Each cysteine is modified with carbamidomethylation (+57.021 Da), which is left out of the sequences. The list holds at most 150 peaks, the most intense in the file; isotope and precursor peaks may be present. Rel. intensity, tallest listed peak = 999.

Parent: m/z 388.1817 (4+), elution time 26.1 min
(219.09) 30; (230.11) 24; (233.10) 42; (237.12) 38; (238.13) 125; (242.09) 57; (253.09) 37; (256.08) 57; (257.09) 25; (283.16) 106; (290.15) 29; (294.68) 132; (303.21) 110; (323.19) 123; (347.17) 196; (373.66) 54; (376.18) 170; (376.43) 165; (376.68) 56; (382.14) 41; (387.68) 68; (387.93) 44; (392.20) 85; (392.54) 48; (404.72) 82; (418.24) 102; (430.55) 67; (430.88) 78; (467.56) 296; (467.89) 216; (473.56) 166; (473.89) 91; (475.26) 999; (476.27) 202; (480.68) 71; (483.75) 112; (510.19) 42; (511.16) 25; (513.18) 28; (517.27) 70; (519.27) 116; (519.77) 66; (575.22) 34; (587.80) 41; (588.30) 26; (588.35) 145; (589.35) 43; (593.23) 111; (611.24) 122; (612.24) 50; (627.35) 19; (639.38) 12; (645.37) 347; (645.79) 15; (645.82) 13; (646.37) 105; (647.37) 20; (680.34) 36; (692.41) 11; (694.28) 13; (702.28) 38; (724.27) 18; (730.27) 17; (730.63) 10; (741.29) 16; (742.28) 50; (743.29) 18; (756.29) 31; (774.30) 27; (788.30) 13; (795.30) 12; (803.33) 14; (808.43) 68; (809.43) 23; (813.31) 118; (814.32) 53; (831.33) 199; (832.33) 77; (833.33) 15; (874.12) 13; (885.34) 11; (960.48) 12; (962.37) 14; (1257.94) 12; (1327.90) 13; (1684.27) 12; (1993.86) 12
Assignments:
- 303.21: y2 +RK
- 418.24: y3 +D
- 475.26: y4 +G
- 238.13: y4++
- 588.35: y5 +L
- 294.68: y5++
- 645.37: y6 +G
- 323.19: y6++
- 808.43: y7 +Y
- 404.72: y7++
- 483.75: y9++ +GT
- 519.27: y10++ +A
- 587.80: y11++ +H
- 392.20: y11+++
- 430.55: y12+++ +D
- 473.56: y13+++ +E
- 513.18: b4
- 257.09: b4++
- 742.28: b7 +AGT
- 962.37: b9 +YG
- 627.35: y6-H2O
- 724.27: b7-H2O
- 233.10: a2
- 230.11: internal AGT
- 253.09: internal DH
- 382.14: internal EDH
- 392.54: y11+++ iso1
- 430.88: y12+++ iso1
- 473.89: y13+++ iso1
- 476.27: y4 iso1
- 519.77: y10++ iso1
- 588.30: y11++ iso1
- 589.35: y5 iso1
- 646.37: y6 iso1
- 647.37: y6 iso2
- 743.29: b7 iso1
- 809.43: y7 iso1
ID: MEDHAGTYGLGDRK
Match confidence: 0.99
Formula: C64H100N20O23S; Calculated monoisotopic mass: 1548.6991 Da; Error: -0.9 ppm; Protein match: Microtubule-associated protein tau (MAPT, P10636); Protein positions: 11-24; Species: Homo sapiens; Neutral mass: 1548.698 Da; Specificity: one end was not made by the enzyme; Residues the ladder does not order: G6-T7, R13-K14

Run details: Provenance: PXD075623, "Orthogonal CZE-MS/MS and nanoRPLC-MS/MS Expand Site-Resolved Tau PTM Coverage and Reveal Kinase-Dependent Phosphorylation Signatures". organism=Homo sapiens. The sample: material: recombinant tau protein; treatment: GSK3β in vitro phosphorylation; tau isoform: 2N4R. The protease here was trypsin. Instrument: Orbitrap Exploris 480 (fragmentation by HCD).